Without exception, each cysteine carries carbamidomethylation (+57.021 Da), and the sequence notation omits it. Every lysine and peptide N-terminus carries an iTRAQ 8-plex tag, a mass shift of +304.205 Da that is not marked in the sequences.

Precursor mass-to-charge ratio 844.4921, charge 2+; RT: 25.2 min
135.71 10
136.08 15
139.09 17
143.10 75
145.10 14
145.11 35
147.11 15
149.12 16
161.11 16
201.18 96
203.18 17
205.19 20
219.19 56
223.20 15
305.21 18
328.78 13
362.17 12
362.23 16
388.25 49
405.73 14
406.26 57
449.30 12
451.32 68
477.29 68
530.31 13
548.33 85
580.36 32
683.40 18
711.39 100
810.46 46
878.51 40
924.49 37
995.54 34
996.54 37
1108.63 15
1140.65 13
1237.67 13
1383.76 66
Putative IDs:
1. TAAYVNAIEK (prob. 99%)
Formula: C62[13C]14H126N18[15N]2O22
Calculated monoisotopic mass: 1686.9766 Da
Explained intensity: 56%
Bond coverage: 9 of 9
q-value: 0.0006
Fragment assignments:
  136.08 immonium Y
  305.21 cleaved tag
  406.26 b1
  449.30 a2
  451.32 y1
  477.29 b2
  530.31 b3-H2O
  548.33 b3
  580.36 y2
  683.40 a4
  711.39 b4
  810.46 b5
  878.51 y5
  924.49 b6
  995.54 b7
  996.54 b7 M+1
  1108.63 b8
  1140.65 y7
  1237.67 b9

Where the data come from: The enzyme used for digestion was trypsin. The instrument was Q Exactive.